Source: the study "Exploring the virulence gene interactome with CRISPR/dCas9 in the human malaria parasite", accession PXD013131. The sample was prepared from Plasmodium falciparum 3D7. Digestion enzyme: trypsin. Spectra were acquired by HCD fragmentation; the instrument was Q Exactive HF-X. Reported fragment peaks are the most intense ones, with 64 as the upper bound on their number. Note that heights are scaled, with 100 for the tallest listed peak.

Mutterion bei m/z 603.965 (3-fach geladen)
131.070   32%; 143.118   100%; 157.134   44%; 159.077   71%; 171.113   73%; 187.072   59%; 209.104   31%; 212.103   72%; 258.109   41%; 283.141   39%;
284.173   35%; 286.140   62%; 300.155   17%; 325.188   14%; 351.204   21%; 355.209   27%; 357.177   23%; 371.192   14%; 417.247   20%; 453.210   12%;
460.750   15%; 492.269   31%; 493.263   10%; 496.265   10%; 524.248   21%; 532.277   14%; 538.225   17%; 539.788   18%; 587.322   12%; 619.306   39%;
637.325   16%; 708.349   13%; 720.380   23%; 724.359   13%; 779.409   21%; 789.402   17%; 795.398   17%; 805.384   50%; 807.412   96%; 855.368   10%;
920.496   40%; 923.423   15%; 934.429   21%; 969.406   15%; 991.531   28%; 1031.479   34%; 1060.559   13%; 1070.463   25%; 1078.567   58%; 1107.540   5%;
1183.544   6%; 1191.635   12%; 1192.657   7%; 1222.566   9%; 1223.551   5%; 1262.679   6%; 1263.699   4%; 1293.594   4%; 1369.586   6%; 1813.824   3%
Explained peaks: 417.247 = y3; 532.277 = y4; 619.306 = y5; 805.384 = y6; 934.429 = y7; 1031.479 = y8; 779.409 = b6
Ranked matches:
* FEKFNIPEWSDIER: good, 90%
Formula: C84H120N20O25
Theoretical neutral mass: 1808.8733 Da
Share of listed intensity explained: 13%
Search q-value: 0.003
Organism: Plasmodium falciparum
Precursor neutral mass: 1808.873 Da
Stretches of unproven order: F1-I6, I12-R14